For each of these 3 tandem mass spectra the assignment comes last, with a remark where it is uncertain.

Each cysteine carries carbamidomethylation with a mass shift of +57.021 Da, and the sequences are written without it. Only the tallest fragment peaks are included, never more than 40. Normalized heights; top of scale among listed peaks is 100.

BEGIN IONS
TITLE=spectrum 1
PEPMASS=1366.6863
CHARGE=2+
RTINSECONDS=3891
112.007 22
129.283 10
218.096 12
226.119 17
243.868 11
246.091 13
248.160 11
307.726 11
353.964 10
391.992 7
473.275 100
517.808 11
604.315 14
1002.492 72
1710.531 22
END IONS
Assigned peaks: y4 473.275, y9 1002.492, internal PQ 226.119, y5 604.315, b2 246.091, a2 218.096, y2 248.160
Top candidate: NMITGAAQMDGAVLVVSAPDSVMPQTK selected as M+1 - 60%; or something else - 40%

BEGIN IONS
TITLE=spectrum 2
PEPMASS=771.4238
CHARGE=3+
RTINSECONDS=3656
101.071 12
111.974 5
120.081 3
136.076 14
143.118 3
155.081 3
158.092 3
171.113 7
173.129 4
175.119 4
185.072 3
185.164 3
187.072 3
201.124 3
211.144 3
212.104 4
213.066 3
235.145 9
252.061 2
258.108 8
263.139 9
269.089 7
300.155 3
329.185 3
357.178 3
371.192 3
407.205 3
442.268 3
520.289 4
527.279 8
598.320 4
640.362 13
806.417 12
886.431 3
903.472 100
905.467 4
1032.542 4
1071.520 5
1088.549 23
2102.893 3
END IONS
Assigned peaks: y8 903.472, y10 1088.549, b7 640.362, imm Q 101.071, y7 806.417, internal GEA 258.108, b6 527.279, b2 171.113, y10-NH3 1071.520, internal SI-CO 173.129, y4 520.289, y1 175.119, internal PGTQLT 598.320, a2 143.118, internal GEAV 357.178, y8-NH3 886.431, internal PG 155.081, b3 300.155, y3 407.205, b4 371.192, internal SI 201.124, y1-NH3 158.092, internal GE 187.072
Top candidate: IGEAVGIIAAQSIGQPGTQLTMR selected as M+1 - 99%
Stretches of unproven order: I1-G2, V5-G6, I8-I13, G14-Q15, G17-Q19, T21-M22

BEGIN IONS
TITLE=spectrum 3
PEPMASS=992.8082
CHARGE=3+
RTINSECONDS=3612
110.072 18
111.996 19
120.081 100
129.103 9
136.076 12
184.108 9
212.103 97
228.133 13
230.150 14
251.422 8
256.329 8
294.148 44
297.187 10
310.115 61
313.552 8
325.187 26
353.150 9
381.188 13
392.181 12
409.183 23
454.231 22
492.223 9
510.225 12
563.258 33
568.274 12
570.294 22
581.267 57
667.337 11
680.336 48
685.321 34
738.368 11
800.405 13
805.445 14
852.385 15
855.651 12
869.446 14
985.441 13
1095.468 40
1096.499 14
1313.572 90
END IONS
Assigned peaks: imm F 120.081, internal PN 212.103, b14 1313.572, b3 310.115, b6 581.267, b7 680.336, b12 1095.468, b6-H2O 563.258, internal PNI 325.187, b4 409.183, internal PNIE 454.231, imm H 110.072, b9 852.385, internal NI 228.133, a4 381.188, b5 510.225, internal LDY 392.181, imm Y 136.076, y1-H2O 129.103, b5-H2O 492.223, internal PN-CO 184.108
Top candidate: DGHVTAVGDEGGFAPNIEN(deam)IQALDYIMK selected as M+1 - 40%; or DGHVTAVGDEGGFAPN(deam)IENIQALDYIMK selected as M+1 - 35%; or DGHVTAVGDEGGFAPNIENIQ(deam)ALDYIMK selected as M+1 - 10%

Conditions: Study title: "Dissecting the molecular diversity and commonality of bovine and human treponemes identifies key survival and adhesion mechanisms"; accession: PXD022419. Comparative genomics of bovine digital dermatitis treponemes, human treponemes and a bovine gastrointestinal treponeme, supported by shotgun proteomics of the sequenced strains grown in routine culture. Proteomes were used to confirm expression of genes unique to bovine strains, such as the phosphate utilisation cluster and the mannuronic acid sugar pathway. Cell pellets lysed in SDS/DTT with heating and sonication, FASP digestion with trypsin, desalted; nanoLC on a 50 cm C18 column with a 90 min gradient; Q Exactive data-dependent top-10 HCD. Recorded for this sample: organism: Treponema pedis; material: cell pellet. The protein sample was treated with trypsin for digestion. Note that the instrument was Q Exactive.